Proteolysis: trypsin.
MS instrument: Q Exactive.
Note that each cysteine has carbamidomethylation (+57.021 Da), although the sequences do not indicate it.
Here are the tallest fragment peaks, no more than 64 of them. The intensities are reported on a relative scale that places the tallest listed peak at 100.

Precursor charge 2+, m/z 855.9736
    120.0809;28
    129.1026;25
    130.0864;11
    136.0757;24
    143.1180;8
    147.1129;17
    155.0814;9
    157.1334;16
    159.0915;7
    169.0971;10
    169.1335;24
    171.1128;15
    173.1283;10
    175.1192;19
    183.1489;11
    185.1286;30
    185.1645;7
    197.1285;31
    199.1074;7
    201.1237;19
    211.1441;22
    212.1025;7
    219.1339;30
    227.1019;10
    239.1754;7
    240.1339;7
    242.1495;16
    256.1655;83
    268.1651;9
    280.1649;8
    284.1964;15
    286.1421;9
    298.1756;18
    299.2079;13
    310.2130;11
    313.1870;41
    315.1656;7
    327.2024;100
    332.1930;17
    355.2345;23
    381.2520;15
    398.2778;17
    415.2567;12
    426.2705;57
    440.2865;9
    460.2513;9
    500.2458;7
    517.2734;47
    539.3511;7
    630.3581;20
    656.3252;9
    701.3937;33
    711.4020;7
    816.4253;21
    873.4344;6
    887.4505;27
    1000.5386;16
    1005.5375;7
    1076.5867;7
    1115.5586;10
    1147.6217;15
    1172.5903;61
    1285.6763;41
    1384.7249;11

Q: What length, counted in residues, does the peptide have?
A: 18 residues.

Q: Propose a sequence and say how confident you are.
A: AAIAVLGDLADALGQNAK (high)

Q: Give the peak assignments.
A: 129.1026 [y1-18], 130.0864 [y1-17], 143.1180 [AV-28 internal], 147.1129 [y1], 157.1334 [AI-28 internal], 171.1128 [AV internal], 185.1286 [AI internal], 201.1237 [y2-17], 242.1495 [ALG internal], 256.1655 [b3], 284.1964 [IAV internal], 286.1421 [LGD internal], 299.2079 [a4], 315.1656 [y3-17], 327.2024 [b4], 332.1930 [y3], 355.2345 [AIAV internal], 398.2778 [a5], 426.2705 [b5], 460.2513 [y4], 500.2458 [y5-17], 517.2734 [y5], 539.3511 [b6], 630.3581 [y6], 701.3937 [y7], 711.4020 [b8], 816.4253 [y8], 887.4505 [y9], 1000.5386 [y10], 1115.5586 [y11], 1172.5903 [y12], 1285.6763 [y13]

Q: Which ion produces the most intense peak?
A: Peak m/z 327.2024 -> b4: the first 4 residues (AAIA), charge 1+.